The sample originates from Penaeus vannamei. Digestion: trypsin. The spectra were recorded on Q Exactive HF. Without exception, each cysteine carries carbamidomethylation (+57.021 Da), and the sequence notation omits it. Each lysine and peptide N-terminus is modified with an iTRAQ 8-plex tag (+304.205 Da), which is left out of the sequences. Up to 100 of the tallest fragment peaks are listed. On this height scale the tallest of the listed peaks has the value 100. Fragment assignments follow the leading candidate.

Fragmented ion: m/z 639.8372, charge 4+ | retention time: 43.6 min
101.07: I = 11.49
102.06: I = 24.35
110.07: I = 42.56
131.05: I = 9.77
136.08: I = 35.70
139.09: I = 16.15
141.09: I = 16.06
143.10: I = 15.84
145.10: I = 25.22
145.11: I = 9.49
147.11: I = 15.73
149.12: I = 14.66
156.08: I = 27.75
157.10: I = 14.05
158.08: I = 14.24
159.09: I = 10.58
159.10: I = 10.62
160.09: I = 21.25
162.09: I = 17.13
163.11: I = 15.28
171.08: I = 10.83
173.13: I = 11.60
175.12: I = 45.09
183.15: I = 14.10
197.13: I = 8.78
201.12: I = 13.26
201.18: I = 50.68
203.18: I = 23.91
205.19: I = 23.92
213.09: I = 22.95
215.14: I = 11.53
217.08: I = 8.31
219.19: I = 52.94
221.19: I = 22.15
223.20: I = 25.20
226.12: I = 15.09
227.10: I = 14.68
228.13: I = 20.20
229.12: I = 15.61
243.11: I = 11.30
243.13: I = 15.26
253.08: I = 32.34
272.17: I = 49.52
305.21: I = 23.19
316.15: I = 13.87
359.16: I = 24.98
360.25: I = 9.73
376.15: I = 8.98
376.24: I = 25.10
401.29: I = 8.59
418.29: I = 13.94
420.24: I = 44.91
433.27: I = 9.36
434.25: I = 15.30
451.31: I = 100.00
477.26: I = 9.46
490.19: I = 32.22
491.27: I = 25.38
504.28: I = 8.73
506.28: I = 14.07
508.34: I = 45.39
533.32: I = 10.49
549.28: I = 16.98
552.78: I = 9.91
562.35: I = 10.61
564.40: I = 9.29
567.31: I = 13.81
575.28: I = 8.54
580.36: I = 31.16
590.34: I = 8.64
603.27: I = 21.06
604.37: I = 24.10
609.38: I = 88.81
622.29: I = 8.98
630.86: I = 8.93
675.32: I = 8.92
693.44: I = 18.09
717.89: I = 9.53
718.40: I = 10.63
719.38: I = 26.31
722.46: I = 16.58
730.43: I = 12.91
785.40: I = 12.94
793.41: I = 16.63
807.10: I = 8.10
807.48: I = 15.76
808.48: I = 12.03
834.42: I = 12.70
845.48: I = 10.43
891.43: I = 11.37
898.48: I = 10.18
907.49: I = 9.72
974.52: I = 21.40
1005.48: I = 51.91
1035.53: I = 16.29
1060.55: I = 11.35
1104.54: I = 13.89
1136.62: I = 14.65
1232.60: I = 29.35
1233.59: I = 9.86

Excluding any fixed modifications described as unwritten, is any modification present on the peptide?
Yes: deamidation on N5.

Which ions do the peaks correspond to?
451.31,y1 +K
508.34,y2 +G
609.38,y3 +T
722.46,y4 +I
420.24,b1 +D
491.27,b2 +A
719.38,b4 +LD
834.42,b5 +N[+0.9840]
891.43,b6 +G
1005.48,b7 +N
1104.54,b8 +V
1232.60,b9 +Q
717.89,y10-H2O++
1060.55,y17-NH3++
376.15,internal-PDY
490.19,internal-PDYN
504.28,internal-YNLI
603.27,internal-PDYNL
101.07,immonium Q
136.08,immonium Y
305.21,tag ion

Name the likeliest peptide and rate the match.
#1 DALDN[+0.9840]GNVQPDYNLITGK (confidence 98%)

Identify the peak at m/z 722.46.
You are looking at y4 at m/z 722.46, which corresponds to the last 4 residues (ITGK), charge 1+.

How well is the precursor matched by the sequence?
We calculate m/z 639.8405, so the error is -5.1 ppm.

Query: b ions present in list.
b1, b2, b4, b5, b6, b7, b8 and b9.